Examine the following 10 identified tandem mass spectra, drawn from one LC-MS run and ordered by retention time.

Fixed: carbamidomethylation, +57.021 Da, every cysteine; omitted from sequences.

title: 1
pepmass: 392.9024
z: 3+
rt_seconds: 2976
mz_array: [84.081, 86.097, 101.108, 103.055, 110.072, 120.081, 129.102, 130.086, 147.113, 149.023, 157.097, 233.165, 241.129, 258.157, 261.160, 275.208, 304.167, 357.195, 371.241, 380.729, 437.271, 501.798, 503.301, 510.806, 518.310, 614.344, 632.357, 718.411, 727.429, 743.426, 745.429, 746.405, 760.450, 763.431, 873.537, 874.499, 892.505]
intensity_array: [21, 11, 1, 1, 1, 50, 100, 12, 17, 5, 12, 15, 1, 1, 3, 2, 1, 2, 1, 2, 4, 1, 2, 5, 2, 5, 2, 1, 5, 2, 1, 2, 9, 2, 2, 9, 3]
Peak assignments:
84.081	imm K-NH3
86.097	imm L/I
101.108	imm K
120.081	imm F
129.102	a2
130.086	y1-NH3
147.113	y1
157.097	b2
233.165	int(FL-CO)
258.157	int(TR)
261.160	int(FL)
275.208	y2
304.167	b3
357.195	int(PMK)
371.241	int(LTR)
380.729	y6++
437.271	y7++
501.798	y8-H2O++
503.301	y4
510.806	y8++
518.310	int(FLTR)
743.426	y6-NH3
760.450	y6
873.537	y7
Hits:
  GVFLTRPMKK (almost certain, 99%)
Modifications: none
Mass error: +0.4 ppm
Explained intensity: 88%

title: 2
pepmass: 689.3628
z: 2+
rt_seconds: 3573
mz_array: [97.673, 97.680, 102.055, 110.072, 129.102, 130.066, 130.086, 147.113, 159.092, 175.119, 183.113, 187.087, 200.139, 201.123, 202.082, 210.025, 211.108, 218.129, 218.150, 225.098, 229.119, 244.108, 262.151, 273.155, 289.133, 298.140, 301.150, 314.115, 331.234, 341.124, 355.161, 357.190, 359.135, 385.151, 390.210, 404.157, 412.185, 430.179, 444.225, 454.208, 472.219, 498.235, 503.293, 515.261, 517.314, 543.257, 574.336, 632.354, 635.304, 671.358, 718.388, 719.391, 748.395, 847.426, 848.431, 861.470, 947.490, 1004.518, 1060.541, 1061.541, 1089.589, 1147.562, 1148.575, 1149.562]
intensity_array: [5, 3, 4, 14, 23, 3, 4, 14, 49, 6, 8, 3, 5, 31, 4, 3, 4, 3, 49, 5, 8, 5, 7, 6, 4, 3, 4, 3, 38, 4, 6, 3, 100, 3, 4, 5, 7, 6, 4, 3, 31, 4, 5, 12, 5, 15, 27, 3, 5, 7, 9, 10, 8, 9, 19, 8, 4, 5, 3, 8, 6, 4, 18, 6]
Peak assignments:
175.119	y1
289.133	b2
390.210	y3
404.157	b3
444.225	y4-NH3
635.304	y6
748.395	y7
861.470	y8
1089.589	y10
Hits:
  CKDILLSSATNR (highly likely, 90%)
Modifications: only the fixed ones
Mass error: +2.1 ppm
Explained intensity: 7%
Likely interfering peptide: EVSGGVESQLQSR [z=2] - b2 229.119, y2 262.151, y4 503.293, y6 718.388, y7 847.426, y10 1060.541, y11 1147.562

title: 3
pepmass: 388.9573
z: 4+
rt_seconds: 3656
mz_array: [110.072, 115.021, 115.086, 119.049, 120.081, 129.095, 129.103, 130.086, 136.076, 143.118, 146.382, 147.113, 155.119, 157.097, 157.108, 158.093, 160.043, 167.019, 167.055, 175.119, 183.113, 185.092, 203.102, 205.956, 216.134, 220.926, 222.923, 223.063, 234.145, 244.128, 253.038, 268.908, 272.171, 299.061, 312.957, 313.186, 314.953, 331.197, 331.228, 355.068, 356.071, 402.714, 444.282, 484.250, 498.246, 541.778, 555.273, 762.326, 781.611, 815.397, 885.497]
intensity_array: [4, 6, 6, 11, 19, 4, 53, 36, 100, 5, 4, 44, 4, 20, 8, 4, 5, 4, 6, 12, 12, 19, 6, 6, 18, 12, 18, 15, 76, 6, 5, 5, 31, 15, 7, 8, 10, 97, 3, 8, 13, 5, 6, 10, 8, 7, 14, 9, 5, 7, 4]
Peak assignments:
129.103	y1-H2O
130.086	y1-NH3
136.076	imm Y
147.113	y1
157.097	y3-H2O++
185.092	int(PS)
216.134	y2-H2O
234.145	y2
313.186	y3-H2O
331.197	y3
444.282	y4
498.246	b7++
555.273	b8++
815.397	b6-NH3
Hits:
  RQMRPYYNLPSK (highly likely, 90%)
Modifications: none
Mass error: +1.3 ppm
Explained intensity: 62%

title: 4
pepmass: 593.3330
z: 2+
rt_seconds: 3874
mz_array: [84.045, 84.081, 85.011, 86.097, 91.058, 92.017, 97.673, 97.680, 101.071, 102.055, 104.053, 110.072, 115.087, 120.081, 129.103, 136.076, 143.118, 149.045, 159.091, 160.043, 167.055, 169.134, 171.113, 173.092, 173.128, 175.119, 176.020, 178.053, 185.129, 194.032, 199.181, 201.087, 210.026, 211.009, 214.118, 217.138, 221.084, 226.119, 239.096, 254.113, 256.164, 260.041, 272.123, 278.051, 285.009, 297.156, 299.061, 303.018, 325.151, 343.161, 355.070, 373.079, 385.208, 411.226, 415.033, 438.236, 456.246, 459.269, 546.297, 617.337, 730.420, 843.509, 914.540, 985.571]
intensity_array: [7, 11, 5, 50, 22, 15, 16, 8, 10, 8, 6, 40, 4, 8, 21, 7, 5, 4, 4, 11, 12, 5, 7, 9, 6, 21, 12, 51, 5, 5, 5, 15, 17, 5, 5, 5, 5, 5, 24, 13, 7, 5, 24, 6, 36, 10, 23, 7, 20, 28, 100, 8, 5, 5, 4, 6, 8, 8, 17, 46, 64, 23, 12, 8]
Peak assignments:
84.045	imm E-H2O
86.097	imm L/I
101.071	imm Q
102.055	a1
173.092	a2
175.119	y1
201.087	b2
214.118	int(AAA)
254.113	b3-H2O
256.164	int(AAI)
272.123	b3
325.151	b4-H2O
343.161	b4
438.236	b5-H2O
456.246	b5
459.269	y4
546.297	y5
617.337	y6
730.420	y7
843.509	y8
914.540	y9
985.571	y10
Hits:
  EAAAIIASGQVR (almost certain, 99%)
Modifications: none
Mass error: +0.1 ppm
Explained intensity: 42%

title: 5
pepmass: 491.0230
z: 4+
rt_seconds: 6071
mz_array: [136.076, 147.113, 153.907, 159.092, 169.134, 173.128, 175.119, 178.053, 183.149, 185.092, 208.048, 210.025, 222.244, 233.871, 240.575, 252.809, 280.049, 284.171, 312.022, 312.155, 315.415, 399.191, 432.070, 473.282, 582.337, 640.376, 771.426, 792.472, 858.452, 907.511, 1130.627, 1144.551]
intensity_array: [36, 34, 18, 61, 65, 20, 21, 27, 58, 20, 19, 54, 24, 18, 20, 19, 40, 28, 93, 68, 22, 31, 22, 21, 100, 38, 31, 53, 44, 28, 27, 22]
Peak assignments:
147.113	y1
284.171	y2
312.155	int(PVD)
399.191	int(SPVD)
582.337	y6
640.376	b5
771.426	b6
792.472	y8
858.452	b7
907.511	y9
Hits:
  LQRELMSPVDPLGGLAHK (highly likely, 90%)
Modifications: none
Mass error: +3.3 ppm
Explained intensity: 39%

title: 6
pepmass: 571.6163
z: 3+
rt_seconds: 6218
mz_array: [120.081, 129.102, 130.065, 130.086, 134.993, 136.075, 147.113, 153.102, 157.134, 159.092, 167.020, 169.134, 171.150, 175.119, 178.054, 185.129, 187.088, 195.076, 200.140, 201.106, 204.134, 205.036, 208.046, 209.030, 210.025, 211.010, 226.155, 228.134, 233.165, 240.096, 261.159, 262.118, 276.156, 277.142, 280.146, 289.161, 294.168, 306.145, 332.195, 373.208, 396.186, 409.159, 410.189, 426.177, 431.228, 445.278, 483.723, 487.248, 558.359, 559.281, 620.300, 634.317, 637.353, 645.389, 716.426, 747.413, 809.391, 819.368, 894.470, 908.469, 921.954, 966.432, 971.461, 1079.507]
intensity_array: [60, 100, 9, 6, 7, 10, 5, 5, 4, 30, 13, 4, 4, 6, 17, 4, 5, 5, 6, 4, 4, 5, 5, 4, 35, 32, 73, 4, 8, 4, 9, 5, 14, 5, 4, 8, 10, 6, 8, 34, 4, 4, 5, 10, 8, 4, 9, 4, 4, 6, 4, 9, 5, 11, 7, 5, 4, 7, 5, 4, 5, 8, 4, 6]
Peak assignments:
120.081	imm F
276.156	y2
277.142	b2-NH3
280.146	b4++
294.168	b2
373.208	y3
410.189	b6++
431.228	b3
483.723	b7++
487.248	y4
559.281	b4
634.317	y5
747.413	y6
819.368	b6
894.470	y7
966.432	b7
1079.507	b8
Hits:
  HRHQMEFLFNPKE (almost certain, 99%)
Modifications: none
Mass error: +1.0 ppm
Explained intensity: 27%

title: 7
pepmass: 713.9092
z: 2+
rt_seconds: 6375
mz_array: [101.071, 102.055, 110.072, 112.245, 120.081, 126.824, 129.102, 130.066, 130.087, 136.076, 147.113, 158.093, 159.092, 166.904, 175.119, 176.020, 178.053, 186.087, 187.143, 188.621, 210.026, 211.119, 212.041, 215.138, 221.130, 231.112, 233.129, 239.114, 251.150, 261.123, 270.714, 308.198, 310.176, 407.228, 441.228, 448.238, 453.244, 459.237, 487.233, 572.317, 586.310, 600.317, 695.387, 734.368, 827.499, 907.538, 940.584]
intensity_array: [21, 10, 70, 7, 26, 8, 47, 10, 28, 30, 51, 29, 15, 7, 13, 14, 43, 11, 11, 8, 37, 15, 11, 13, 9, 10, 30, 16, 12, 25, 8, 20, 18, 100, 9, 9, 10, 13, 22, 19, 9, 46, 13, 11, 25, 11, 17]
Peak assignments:
110.072	imm H
120.081	imm F
129.102	y1-H2O
130.087	y1-NH3
136.076	imm Y
147.113	y1
211.119	int(TH-CO)
221.130	a2
231.112	b2-H2O
233.129	int(PY-CO)
239.114	int(TH)
251.150	int(HI)
261.123	int(PY)
308.198	int(LPP)
310.176	y2
407.228	y3
453.244	int(TTHI)
459.237	a4
487.233	b4
572.317	a5
600.317	b5
695.387	b6-H2O
827.499	y7
940.584	y8
Hits:
  FTTHILPPLPYK (highly likely, 90%)
Modifications: none
Mass error: +1.3 ppm
Explained intensity: 67%

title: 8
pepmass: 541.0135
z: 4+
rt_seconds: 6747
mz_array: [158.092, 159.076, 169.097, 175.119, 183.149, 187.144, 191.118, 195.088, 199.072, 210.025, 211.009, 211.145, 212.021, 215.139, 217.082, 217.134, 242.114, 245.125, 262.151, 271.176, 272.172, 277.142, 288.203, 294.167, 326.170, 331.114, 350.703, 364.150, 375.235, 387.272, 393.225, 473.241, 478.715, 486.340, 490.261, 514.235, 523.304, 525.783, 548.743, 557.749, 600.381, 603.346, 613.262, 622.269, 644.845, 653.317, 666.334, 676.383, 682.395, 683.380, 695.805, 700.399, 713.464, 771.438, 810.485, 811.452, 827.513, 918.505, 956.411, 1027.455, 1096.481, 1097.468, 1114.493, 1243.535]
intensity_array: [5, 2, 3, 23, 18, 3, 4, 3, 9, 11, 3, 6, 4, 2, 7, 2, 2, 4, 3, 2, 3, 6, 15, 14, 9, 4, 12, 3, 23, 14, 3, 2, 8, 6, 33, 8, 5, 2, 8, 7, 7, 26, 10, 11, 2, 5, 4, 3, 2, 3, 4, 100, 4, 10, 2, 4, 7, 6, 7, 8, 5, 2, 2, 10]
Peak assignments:
158.092	y1-NH3
159.076	int(AS)
169.097	int(AP)
175.119	y1
183.149	int(PL-CO)
199.072	int(DT-H2O)
211.145	int(PL)
217.082	int(DT)
245.125	y2-NH3
262.151	y2
277.142	b2-NH3
294.167	b2
326.170	int(PLD)
350.703	y6++
364.150	int(FDT)
375.235	y3
478.715	b8++
490.261	y4
514.235	b9++
548.743	b10-H2O++
557.749	b10++
603.346	y5
613.262	b11-H2O++
622.269	b11++
653.317	b5
682.395	y6-H2O
695.805	b12++
700.399	y6
771.438	y7
918.505	y8
1027.455	b9
1096.481	b10-H2O
1097.468	b10-NH3
1114.493	b10
1243.535	b11
Hits:
  HRPFDTSDASEFAPLDLSR (almost certain, 99%)
Modifications: none
Mass error: +0.6 ppm
Explained intensity: 76%

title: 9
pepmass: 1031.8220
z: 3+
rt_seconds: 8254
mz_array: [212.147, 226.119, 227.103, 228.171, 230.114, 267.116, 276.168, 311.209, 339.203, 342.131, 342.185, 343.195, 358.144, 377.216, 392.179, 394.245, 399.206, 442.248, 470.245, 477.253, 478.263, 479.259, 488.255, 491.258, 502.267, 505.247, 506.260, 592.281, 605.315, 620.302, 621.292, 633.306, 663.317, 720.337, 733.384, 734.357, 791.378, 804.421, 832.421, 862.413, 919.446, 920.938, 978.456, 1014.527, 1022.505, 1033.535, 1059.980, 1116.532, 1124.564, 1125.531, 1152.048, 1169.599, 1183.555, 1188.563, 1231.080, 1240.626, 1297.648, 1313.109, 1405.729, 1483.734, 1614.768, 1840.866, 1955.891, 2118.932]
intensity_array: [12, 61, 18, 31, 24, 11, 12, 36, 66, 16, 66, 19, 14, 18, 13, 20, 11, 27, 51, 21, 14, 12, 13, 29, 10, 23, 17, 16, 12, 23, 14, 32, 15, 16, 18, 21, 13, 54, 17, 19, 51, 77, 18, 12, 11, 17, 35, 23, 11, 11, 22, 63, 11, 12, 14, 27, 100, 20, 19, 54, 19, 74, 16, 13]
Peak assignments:
226.119	b3
227.103	int(PE)
230.114	int(SAA)
276.168	y2
311.209	a4
339.203	b4
342.131	int(DPE)
342.185	int(PLM)
358.144	int(PEM)
377.216	y3
392.179	int(LYD)
442.248	a5
470.245	b5
491.258	y4
505.247	int(PLMY)
592.281	int(PLMYS)
605.315	a6
620.302	y5
633.306	b6
663.317	int(PLMYSA)
720.337	b7
733.384	y6
791.378	b8
804.421	y7
862.413	b9
919.446	y8
920.938	y16++
978.456	y17++
1014.527	y9-H2O
1059.980	y18++
1116.532	y19++
1152.048	y20++
1169.599	y10
1231.080	y22++
1240.626	y11
1297.648	y12
1483.734	y13
1614.768	y14
1840.866	y16
1955.891	y17
2118.932	y18
Hits:
  GAPLMYSAALYDPEMWGAHLDALENTTR (almost certain, 99%)
Modifications: none
Mass error: +2.3 ppm
Explained intensity: 79%

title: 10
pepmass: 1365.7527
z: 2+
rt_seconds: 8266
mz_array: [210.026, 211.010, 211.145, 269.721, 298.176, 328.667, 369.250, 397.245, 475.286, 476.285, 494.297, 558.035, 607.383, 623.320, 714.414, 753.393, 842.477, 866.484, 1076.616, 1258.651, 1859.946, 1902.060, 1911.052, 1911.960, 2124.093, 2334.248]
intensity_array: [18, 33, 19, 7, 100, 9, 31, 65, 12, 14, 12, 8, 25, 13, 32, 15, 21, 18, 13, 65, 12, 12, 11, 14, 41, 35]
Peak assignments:
211.145	int(PL)
298.176	b3
369.250	a4
397.245	b4
475.286	y4
476.285	b5-H2O
494.297	b5
607.383	b6
714.414	y7
842.477	y9
1258.651	y13
2124.093	y22
2334.248	y24
Hits:
  SPLVPLPPATLAMALPTSMGAPAASQLK (highly likely, 90%)
Modifications: none
Mass error: +1.8 ppm
Explained intensity: 72%

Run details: Species listed for the study: Leishmania tarentolae and Trypanosoma cruzi cruzi. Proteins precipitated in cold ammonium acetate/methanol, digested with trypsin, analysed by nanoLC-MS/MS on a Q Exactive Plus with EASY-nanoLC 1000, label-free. Proteolysis was carried out with trypsin. The experiment used HCD for fragmentation.